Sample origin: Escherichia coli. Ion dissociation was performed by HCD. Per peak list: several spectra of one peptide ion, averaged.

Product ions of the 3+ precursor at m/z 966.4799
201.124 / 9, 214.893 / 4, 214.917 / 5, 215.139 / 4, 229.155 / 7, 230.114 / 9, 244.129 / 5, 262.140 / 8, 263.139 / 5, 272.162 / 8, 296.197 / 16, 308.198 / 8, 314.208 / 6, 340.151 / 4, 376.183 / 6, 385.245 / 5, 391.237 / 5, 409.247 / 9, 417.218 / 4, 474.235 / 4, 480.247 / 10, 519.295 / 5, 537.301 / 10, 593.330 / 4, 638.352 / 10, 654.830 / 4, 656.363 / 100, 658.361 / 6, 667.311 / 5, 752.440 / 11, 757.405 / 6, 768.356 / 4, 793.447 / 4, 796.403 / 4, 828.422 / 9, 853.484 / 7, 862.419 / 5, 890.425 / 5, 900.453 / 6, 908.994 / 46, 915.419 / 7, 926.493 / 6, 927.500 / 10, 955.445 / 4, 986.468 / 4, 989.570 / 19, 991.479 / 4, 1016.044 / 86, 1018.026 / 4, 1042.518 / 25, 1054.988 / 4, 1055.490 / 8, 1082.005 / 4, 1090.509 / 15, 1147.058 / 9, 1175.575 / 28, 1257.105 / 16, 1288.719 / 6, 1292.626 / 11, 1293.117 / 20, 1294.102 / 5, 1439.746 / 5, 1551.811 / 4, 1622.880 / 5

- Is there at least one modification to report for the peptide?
  None.

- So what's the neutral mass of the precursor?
  The neutral mass is 2896.418 Da, from (m/z − 1.00728) × 3.

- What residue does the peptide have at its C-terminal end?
  K, lysine.

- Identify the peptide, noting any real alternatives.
  LSIAYGIAQAMHREGAELAFTYQNDK [almost certain]

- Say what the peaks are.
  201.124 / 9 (b2), 214.893 / 4 (unknown), 214.917 / 5 (unknown), 215.139 / 4 (unknown), 229.155 / 7 (unknown), 230.114 / 9 (unknown), 244.129 / 5 (y2-H2O), 262.140 / 8 (y2), 263.139 / 5 (unknown), 272.162 / 8 (SIA internal), 296.197 / 16 (b3-H2O), 308.198 / 8 (unknown), 314.208 / 6 (b3), 340.151 / 4 (unknown), 376.183 / 6 (y3), 385.245 / 5 (b4), 391.237 / 5 (unknown), 409.247 / 9 (unknown), 417.218 / 4 (unknown), 474.235 / 4 (unknown), 480.247 / 10 (unknown), 519.295 / 5 (unknown), 537.301 / 10 (unknown), 593.330 / 4 (unknown), 638.352 / 10 (unknown), 654.830 / 4 (unknown), 656.363 / 100 (unknown), 658.361 / 6 (unknown), 667.311 / 5 (y5), 752.440 / 11 (unknown), 757.405 / 6 (unknown), 768.356 / 4 (y6), 793.447 / 4 (unknown), 796.403 / 4 (unknown), 828.422 / 9 (unknown), 853.484 / 7 (unknown), 862.419 / 5 (unknown), 890.425 / 5 (unknown), 900.453 / 6 (unknown), 908.994 / 46 (unknown), 915.419 / 7 (y7), 926.493 / 6 (unknown), 927.500 / 10 (unknown), 955.445 / 4 (y16++), 986.468 / 4 (y8), 989.570 / 19 (unknown), 991.479 / 4 (unknown), 1016.044 / 86 (unknown), 1018.026 / 4 (unknown), 1042.518 / 25 (unknown), 1054.988 / 4 (y18++), 1055.490 / 8 (y18++ 13C), 1082.005 / 4 (y19-NH3++), 1090.509 / 15 (y19++), 1147.058 / 9 (y20++), 1175.575 / 28 (y21++), 1257.105 / 16 (y22++), 1288.719 / 6 (unknown), 1292.626 / 11 (y23++), 1293.117 / 20 (y23++ 13C), 1294.102 / 5 (unknown), 1439.746 / 5 (unknown), 1551.811 / 4 (unknown), 1622.880 / 5 (unknown)